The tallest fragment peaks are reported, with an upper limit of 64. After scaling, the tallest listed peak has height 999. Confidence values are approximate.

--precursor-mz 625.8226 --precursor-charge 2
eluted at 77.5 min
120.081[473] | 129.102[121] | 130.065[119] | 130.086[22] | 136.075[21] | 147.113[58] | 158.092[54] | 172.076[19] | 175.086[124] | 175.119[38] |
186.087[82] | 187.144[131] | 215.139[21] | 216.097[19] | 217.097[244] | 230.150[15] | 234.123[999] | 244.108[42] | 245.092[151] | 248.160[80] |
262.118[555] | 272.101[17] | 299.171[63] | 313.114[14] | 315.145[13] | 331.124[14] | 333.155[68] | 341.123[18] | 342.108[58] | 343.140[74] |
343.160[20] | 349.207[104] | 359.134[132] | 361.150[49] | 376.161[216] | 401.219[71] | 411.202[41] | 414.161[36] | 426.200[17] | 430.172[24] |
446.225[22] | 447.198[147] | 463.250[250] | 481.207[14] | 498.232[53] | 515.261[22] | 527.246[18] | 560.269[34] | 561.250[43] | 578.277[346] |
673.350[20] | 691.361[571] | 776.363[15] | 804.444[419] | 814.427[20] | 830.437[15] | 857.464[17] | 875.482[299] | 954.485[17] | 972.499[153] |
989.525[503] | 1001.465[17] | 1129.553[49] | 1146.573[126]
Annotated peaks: 147.113 y1 +K | 248.160 y2 +T | 349.207 y3 +T | 463.250 y4 +N | 578.277 y5 +D | 691.361 y6 +L | 804.444 y7 +L | 875.482 y8 +A | 989.525 y9 +N | 262.118 b2 +NF | 376.161 b3 +N | 447.198 b4 +A | 129.102 y1-H2O | 130.086 y1-NH3 | 230.150 y2-H2O | 446.225 y4-NH3 | 560.269 y5-H2O | 561.250 y5-NH3 | 673.350 y6-H2O | 857.464 y8-H2O | 972.499 y9-NH3 | 244.108 b2-H2O | 245.092 b2-NH3 | 359.134 b3-NH3 | 430.172 b4-NH3 | 234.123 a2 | 158.092 NA-CO internal | 186.087 NA internal | 216.097 NT internal | 299.171 NAL internal | 313.114 DNT-H2O internal | 331.124 DNT internal | 333.155 FNA internal | 343.160 LDN internal | 120.081 imm. F
Putative peptide: NFNALLDNTTK
P(correct): 99%
Chemical formula: C54H87N15O19; Calculated mass: 1249.6303 Da; Mass error: +0.3 ppm; Explained intensity: 81%; Bond coverage: 9 of 10; Observed mass: 1249.631 Da; Order not fixed by the main ion series: N1-F2

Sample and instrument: Protease used: trypsin. MS/MS acquired on Q Exactive HF.